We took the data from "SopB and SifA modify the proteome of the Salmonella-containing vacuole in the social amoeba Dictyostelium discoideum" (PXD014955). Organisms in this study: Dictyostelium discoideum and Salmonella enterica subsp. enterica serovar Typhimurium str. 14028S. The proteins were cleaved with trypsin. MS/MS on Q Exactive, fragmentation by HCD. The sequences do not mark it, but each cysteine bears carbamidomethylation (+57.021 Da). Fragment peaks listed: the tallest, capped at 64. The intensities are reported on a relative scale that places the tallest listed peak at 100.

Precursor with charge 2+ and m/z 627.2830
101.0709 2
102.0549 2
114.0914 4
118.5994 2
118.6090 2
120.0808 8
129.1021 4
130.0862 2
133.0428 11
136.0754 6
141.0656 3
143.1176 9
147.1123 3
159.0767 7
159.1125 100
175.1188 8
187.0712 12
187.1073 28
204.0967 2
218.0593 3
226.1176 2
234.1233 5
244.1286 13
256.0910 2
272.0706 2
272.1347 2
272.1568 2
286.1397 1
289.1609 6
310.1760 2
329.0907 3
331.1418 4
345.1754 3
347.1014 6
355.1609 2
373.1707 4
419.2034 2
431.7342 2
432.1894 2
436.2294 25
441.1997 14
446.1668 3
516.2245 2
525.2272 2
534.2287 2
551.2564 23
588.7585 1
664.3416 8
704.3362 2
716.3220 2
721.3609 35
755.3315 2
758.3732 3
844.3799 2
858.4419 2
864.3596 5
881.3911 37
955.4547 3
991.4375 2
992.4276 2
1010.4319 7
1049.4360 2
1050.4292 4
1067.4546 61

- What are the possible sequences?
  * SVGECGLDFNR: 99%

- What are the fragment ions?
  102.0549 is imm. E; 120.0808 is imm. F; 133.0428 is imm. C(cam); 159.0767 is internal-GE-CO; 159.1125 is a(2); 175.1188 is y(1); 187.0712 is internal-GE; 187.1073 is b(2); 218.0593 is internal-CG; 226.1176 is b(3)-H2O; 244.1286 is b(3); 272.1347 is y(2)-NH3; 286.1397 is internal-VGE; 289.1609 is y(2); 329.0907 is internal-GEC-H2O; 331.1418 is internal-CGL; 345.1754 is a(4); 347.1014 is internal-GEC; 355.1609 is b(4)-H2O; 373.1707 is b(4); 419.2034 is y(3)-NH3; 432.1894 is y(7)-H2O++; 436.2294 is y(3); 441.1997 is y(7)++; 446.1668 is internal-VGEC; 525.2272 is y(9)-H2O++; 534.2287 is y(9)++; 551.2564 is y(4); 664.3416 is y(5); 704.3362 is y(6)-NH3; 721.3609 is y(6); 864.3596 is y(7)-NH3; 881.3911 is y(7); 992.4276 is y(8)-H2O; 1010.4319 is y(8); 1049.4360 is y(9)-H2O; 1050.4292 is y(9)-NH3; 1067.4546 is y(9)

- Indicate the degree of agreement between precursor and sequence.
  The theoretical value, m/z 627.2826, yields a relative error of +0.6 ppm.